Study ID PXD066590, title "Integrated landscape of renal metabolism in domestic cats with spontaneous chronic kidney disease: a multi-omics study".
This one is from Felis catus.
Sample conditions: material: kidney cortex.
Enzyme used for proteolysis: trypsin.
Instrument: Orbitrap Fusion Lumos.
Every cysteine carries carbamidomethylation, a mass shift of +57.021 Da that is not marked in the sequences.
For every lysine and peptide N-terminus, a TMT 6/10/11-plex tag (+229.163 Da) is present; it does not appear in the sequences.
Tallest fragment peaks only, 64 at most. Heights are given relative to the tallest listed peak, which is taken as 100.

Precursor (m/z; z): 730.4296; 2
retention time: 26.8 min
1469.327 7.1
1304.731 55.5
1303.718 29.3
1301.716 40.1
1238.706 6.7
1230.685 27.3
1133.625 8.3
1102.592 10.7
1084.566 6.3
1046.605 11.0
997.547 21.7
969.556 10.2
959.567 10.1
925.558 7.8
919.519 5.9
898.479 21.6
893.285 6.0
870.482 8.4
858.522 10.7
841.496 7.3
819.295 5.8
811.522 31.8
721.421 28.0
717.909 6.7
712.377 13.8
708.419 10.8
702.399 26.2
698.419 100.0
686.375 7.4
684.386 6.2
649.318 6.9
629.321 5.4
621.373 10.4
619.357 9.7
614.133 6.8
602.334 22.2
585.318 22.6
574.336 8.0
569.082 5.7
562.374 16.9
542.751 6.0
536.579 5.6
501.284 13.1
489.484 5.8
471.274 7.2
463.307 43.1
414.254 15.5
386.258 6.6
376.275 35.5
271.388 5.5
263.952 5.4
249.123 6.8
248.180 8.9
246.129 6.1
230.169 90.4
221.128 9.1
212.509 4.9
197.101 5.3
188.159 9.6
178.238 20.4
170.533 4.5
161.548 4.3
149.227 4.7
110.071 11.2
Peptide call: PSSTQPAVSK (confidence 0.99)
Modifications: only the fixed ones | Molecular formula: C58[13C]8H112N14[15N]2O20 | Calculated mass: 1458.8448 Da | Mass error: -0.1 ppm | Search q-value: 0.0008 | Precursor neutral mass: 1458.845 Da | Order taken from the database: Q5-A7
Fragment assignments: 230.169 = intact tag, 376.275 = y1, 386.258 = a2, 414.254 = b2, 463.307 = y2, 501.284 = b3, 562.374 = y3, 574.336 = a4, 602.334 = b4, 712.377 = b5-H2O, 721.421 = precursor-H2O 2+, 841.496 = y6-NH3, 858.522 = y6, 870.482 = a7, 898.479 = b7, 959.567 = y7, 969.556 = a8, 997.547 = b8, 1046.605 = y8, 1133.625 = y9